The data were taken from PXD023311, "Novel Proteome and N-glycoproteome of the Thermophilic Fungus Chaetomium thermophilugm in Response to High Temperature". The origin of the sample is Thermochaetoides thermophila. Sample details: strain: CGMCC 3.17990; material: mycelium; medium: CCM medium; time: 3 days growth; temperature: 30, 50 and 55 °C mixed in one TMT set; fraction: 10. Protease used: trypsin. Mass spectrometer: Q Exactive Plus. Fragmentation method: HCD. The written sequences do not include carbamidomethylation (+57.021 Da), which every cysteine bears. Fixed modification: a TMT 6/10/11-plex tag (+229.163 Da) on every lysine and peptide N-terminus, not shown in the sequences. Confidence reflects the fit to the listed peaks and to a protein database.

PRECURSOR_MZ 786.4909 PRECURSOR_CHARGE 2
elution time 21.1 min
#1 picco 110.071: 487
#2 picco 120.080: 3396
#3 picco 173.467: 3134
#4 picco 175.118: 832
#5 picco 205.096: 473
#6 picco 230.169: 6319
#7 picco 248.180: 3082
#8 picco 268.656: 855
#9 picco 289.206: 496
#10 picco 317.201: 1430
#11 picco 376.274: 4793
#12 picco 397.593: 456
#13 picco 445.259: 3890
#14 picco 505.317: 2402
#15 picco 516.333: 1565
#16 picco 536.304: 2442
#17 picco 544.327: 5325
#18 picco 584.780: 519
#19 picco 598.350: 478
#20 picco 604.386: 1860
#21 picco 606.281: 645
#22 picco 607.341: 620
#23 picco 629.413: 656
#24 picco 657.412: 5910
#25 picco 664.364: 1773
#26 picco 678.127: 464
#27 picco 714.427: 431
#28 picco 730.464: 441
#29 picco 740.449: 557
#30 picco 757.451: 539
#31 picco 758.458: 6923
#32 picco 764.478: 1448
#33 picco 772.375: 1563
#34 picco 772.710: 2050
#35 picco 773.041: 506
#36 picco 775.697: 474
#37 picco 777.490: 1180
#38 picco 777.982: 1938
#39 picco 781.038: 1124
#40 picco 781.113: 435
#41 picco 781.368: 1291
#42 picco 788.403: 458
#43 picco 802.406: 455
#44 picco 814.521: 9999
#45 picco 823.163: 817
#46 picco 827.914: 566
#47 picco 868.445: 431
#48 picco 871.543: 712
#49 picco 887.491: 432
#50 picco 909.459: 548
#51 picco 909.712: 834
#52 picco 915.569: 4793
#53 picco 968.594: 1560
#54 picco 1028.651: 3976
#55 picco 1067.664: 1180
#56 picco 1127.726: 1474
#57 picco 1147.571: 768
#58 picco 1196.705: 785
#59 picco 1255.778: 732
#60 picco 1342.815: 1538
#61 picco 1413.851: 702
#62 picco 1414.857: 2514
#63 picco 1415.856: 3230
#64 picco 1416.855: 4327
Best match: SQVITPIVEK (prob. 0.99)
PTMs: only the fixed ones | Theoretical neutral mass: 1570.9700 Da | Backbone bonds with an ion: 8 of 9 | Protein: TOG domain-containing protein (CTHT_0020330, G0S3A7) | Protein's organism: Chaetomium thermophilum | Measured neutral mass: 1570.967 Da
Annotation:
814.521 y5+
758.458 b5+
230.169 whole tag
657.412 b4+
544.327 b3+
376.274 y1+
915.569 y6+
1028.651 y7+
445.259 b2+
505.317 y2+
777.982 parent-NH3++
604.386 y3+
516.333 a3+
968.594 b7+
1127.726 y8+
317.201 b1+
777.490 parent-H2O++
1067.664 b8+
1196.705 b9+
1255.778 y9+
629.413 a4+
740.449 b5-H2O+
289.206 a1+
730.464 a5+